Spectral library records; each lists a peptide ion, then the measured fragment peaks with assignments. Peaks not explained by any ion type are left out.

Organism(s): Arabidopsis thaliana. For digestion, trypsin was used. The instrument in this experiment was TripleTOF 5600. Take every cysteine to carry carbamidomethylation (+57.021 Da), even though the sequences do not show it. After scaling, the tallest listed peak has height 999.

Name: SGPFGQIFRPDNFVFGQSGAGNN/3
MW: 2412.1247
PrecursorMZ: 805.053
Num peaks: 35
120.079 457 F immonium
133.062 324 y1
205.097 216 int. FG
247.108 348 y2
304.128 456 y3
358.135 276 y4-17
361.190 398 int. NFV
375.165 204 y4
415.150 399 y5-17
428.198 276 b5-18
432.188 469 y5
502.192 360 y6-17
519.211 540 y6
669.330 226 b7-18
687.351 206 b7
704.299 488 y8
732.362 564 b13^2
781.894 588 b14^2
799.379 684 parent-17^3
834.340 336 y9-17
851.359 999 y9
855.413 817 b15^2
883.931 192 b16^2
990.527 577 b9
1084.015 216 b21^2
1174.606 350 a11
1202.591 269 b11
1463.719 338 b13
1534.793 264 a14
1562.766 348 b14
1709.842 204 b15
1894.923 347 b17
2038.994 264 b19
2110.003 528 b20
2281.069 349 b22
Confidence in the match: near certain

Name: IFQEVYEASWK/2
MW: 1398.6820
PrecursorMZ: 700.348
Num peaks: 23
120.081 290 F immonium
136.078 145 Y immonium
159.092 109 W immonium
233.167 398 a2
276.136 321 int. FQ
293.111 181 int. YE
333.193 326 y2
389.215 330 b3
420.222 309 y3
491.260 344 y4
501.230 109 b4-17
561.271 292 y9-18^2
570.283 253 y9^2
602.290 111 y5-18
620.302 292 y5
783.370 969 y6
993.487 109 y8-18
1011.476 999 y8
1121.513 72 y9-18
1122.501 364 y9-17
1139.547 701 y9
1236.573 36 b10-17
1286.608 145 y10
Confidence in the match: near certain

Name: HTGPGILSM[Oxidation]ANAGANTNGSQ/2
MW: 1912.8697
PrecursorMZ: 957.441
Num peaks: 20
234.104 283 y2
401.180 150 int. ANTN
506.223 215 y5
563.299 193 b6
603.235 193 y6-17
676.384 472 b7
691.295 254 y7
748.312 258 y8
832.370 150 b18-17^2
884.393 193 b19^2
981.474 129 b10
1004.447 129 y11
1095.521 322 b11
1166.561 522 b12
1223.592 451 b13
1238.508 193 y13
1277.608 129 b14-17
1294.633 999 b14
1408.675 261 b15
1509.730 193 b16
Confidence in the match: near certain